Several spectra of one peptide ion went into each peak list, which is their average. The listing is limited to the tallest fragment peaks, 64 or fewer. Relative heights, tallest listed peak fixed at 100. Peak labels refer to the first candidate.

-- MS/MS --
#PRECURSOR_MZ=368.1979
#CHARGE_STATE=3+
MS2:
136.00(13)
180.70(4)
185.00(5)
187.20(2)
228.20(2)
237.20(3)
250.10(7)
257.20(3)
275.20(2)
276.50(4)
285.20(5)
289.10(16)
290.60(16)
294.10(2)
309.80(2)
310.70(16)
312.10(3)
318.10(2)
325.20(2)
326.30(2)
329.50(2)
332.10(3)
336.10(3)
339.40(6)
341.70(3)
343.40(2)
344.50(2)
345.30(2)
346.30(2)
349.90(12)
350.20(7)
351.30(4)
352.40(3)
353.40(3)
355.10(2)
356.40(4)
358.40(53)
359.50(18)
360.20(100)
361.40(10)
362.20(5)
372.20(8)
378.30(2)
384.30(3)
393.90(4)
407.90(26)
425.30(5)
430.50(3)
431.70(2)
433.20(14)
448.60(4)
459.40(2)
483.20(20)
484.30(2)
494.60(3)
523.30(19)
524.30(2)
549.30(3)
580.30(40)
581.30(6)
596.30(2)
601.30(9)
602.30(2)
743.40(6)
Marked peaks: 136.00 is Y immonium, 237.20 is b2, 289.10 is y2, 290.60 is b5++, 310.70 is y5++, 336.10 is b3, 360.20 is y3, 361.40 is y3 isotope, 372.20 is b6++, 384.30 is y6++, 407.90 is b7++, 483.20 is b4, 484.30 is b4 isotope, 523.30 is y4, 524.30 is y4 isotope, 580.30 is b5, 581.30 is b5 isotope, 743.40 is b6
Rank 1: VHVFPYANR (confidence 99%)
Modifications: none
Molecular formula: C52H75N15O12
Cleavages seen: 6 of 8
Source protein: D-arabinono-1,4-lactone oxidase (alo1, Q9HDX8)
Residues whose order the peaks leave open: V1-H2, N8-R9

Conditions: The specimen is from Schizosaccharomyces pombe. MS2 fragmentation method: CID. The fragment scans are low resolution (about ±0.5 m/z).